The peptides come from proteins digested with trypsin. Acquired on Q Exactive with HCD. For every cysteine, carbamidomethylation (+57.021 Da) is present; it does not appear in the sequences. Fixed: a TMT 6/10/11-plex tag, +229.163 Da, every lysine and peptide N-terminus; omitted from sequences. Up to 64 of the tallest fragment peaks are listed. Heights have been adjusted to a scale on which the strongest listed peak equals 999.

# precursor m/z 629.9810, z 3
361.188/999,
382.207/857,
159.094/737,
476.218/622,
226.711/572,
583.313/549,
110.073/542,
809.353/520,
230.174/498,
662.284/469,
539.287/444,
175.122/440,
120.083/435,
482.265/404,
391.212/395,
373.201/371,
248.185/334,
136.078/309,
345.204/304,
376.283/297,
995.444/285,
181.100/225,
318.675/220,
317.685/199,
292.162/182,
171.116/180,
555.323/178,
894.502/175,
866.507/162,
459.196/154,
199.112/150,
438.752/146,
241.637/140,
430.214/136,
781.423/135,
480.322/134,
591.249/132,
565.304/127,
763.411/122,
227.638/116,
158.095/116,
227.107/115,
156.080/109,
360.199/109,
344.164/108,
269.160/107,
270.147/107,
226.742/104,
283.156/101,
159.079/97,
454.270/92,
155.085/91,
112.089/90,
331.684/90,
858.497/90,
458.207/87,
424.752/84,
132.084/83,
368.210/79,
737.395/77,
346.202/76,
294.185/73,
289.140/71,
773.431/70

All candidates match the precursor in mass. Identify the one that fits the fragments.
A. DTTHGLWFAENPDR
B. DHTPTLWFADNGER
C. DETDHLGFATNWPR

Option B. Tally of matched b and y ions: 2 for A, 11 for B and 2 for C.

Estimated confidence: fairly high, 95%
What each peak is: 175.122 [y_1+ +R], 361.188 [y_3+ +GE], 181.100 [y_3++], 345.204 [b_1+ +D], 482.265 [b_2+ +H], 241.637 [b_2++], 583.313 [b_3+ +T], 292.162 [b_3++], 781.423 [b_5+ +PT], 391.212 [b_5++], 894.502 [b_6+ +L], 158.095 [y_1-NH3+], 344.164 [y_3-NH3+], 458.207 [y_4-NH3+], 565.304 [b_3-H2O+], 283.156 [b_3-H2O++], 331.684 [b_4-H2O++], 763.411 [b_5-H2O+], 382.207 [b_5-H2O++], 438.752 [b_6-H2O++], 454.270 [a_2+], 555.323 [a_3+], 866.507 [a_6+], 171.116 [internal TP-CO], 199.112 [internal TP], 110.073 [imm. H], 112.089 [imm. R-NH3], 120.083 [imm. F], 159.094 [imm. W], 230.174 [tag ion], 346.202 [b_1+ isotope]